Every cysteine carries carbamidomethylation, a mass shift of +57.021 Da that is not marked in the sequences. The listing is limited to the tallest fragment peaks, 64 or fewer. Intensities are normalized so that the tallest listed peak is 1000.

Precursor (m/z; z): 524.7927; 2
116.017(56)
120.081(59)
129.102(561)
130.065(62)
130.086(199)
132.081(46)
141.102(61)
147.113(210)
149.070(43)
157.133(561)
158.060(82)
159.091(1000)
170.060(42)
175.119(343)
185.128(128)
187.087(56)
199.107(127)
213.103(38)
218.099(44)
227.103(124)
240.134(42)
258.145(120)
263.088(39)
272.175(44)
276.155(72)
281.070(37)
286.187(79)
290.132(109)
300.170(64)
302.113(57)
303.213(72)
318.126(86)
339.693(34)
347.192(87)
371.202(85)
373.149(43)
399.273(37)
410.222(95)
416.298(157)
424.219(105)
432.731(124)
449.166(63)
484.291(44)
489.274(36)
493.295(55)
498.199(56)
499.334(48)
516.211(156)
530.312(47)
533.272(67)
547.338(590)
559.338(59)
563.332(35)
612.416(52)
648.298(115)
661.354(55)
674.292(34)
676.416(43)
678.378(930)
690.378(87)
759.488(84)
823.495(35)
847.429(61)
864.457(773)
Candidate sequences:
* ALWMMIKR (prob. 99%)
Modifications: none; Chemical formula: C48H81N13O9S2; Residues whose order the peaks leave open: none
Ion assignments:
a(2)+	157.133
Imm-W	159.091
y(1)+	175.119
b(2)+	185.128
internal-MM	263.088
internal-LW-CO	272.175
y(2)-NH3+	286.187
internal-WM-CO	290.132
internal-LW	300.170
y(2)+	303.213
internal-WM	318.126
y(5)++	339.693
y(3)-NH3+	399.273
y(3)+	416.298
y(6)-NH3++	424.219
y(6)++	432.731
internal-WMM	449.166
y(7)++	489.274
y(4)-NH3+	530.312
y(4)+	547.338
y(5)-NH3+	661.354
y(5)+	678.378
y(6)-NH3+	847.429
y(6)+	864.457

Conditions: Sample details: run type: standard. Fragment ions were generated by HCD. These are synthetic peptides, not a digest.